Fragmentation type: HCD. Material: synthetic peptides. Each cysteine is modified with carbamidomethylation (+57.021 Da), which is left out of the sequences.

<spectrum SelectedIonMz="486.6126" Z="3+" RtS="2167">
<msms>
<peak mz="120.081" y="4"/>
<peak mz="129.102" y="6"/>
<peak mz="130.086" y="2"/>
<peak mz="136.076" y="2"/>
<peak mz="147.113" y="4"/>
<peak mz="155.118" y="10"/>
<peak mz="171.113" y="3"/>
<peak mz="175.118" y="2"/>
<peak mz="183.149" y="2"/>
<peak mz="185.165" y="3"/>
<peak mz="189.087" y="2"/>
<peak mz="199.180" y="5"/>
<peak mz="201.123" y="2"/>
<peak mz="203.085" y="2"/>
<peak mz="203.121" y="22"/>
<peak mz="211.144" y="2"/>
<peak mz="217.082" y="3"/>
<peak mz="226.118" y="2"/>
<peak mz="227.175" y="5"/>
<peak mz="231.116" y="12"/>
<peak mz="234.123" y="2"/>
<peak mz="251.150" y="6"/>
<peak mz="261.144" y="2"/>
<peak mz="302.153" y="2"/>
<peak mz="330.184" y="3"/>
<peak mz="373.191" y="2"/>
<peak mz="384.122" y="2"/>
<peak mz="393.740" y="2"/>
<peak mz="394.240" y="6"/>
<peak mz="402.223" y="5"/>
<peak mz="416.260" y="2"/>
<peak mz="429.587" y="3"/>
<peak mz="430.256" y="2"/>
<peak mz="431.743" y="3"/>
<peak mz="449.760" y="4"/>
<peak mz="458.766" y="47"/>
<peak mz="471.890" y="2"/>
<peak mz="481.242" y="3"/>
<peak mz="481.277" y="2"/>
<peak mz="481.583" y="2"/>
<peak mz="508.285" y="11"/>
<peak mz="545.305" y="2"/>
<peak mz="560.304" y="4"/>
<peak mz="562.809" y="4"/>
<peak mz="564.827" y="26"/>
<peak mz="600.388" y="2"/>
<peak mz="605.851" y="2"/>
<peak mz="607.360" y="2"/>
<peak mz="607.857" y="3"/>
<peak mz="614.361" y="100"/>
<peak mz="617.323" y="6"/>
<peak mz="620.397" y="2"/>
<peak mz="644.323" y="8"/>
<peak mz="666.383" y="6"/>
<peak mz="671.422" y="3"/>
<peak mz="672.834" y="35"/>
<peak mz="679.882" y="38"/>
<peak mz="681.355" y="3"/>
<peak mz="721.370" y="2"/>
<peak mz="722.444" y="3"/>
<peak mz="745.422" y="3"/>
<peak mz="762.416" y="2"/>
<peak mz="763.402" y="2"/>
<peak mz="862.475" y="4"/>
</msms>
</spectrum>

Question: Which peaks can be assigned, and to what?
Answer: 175.12 y1+ +R | 416.26 y3+ +QL | 545.31 y4+ +E | 745.42 y6+ +SL | 508.29 y8++ +NR | 564.83 y9++ +L | 614.36 y10++ +V | 679.88 y11++ +M | 231.12 b2+ +VM | 330.18 b3+ +V | 605.85 y10-NH3++ | 203.12 a2+ | 201.12 int SL

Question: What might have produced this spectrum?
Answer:
1) VMVLNRSLEQLR	99%

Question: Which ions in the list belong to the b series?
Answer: b2 and b3.

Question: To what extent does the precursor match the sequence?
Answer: Compared with the calculated m/z (486.6134), the error amounts to -1.7 ppm.

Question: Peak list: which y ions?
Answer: y1, y3, y4, y6, y8, y9, y10 and y11.

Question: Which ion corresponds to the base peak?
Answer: The ion y10++ accounts for m/z 614.361: the last 10 residues (VLNRSLEQLR), charge 2+.